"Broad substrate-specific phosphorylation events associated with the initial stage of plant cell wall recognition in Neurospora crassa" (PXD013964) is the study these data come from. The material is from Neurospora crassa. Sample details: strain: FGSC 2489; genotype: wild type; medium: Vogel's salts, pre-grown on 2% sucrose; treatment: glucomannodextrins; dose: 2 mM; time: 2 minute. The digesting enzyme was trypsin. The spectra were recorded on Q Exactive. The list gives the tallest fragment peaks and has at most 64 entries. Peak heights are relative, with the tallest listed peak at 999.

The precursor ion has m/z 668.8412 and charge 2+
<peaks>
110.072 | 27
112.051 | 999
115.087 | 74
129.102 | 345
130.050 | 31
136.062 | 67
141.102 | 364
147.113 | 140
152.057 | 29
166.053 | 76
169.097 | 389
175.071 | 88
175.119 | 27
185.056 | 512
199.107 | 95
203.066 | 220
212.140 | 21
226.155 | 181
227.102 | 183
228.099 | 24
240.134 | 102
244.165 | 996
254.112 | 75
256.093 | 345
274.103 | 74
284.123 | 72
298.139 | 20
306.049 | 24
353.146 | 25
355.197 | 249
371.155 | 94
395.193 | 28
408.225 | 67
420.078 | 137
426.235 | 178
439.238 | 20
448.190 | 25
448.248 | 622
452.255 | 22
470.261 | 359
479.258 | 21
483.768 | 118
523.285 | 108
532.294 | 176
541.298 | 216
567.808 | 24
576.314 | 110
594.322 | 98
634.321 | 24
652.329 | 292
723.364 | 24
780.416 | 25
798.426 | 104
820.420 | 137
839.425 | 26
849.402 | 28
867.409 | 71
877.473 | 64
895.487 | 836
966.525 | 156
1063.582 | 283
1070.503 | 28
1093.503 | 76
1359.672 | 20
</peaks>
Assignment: DSAPAPEKAPEPK
Assignment confidence: firm
Molecular formula: C58H93N15O21
Calculated monoisotopic mass: 1335.6670 Da
Error: +0.6 ppm
Share of listed intensity explained: 80%
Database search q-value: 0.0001
Protein: dihydrolipoyllysine-residue succinyltransferase (NCU02438, Q7S3Y3)
Organism: Neurospora crassa
Order not fixed by the main ion series: D1-S2, E7-K8, P10-E11
Explained peaks: y1-18 (129.102), internal-AP-28 (141.102), y1 (147.113), internal-AP (169.097), a2 (175.071), b2-18 (185.056), internal-PE-28 (199.107), b2 (203.066), y2-18 (226.155), internal-PE (227.102), internal-APA (240.134), y2 (244.165), b3-18 (256.093), b3 (274.103), internal-APE (298.139), b4-18 (353.146), y3-18 (355.197), b4 (371.155), internal-PAPE (395.193), internal-APEK (426.235), y8-18(2+) (439.238), y8(2+) (448.248), y4-18 (452.255), y4 (470.261), y9(2+) (483.768), y5-18 (523.285), y10(2+) (532.294), y5 (541.298), y11(2+) (567.808), internal-PAPEKA (594.322), internal-PEKAPE (652.329), y7-18 (780.416), y7 (798.426), a9 (839.425), b9-18 (849.402), b9 (867.409), y8-18 (877.473), y8 (895.487), y9 (966.525), y10 (1063.582), b11 (1093.503)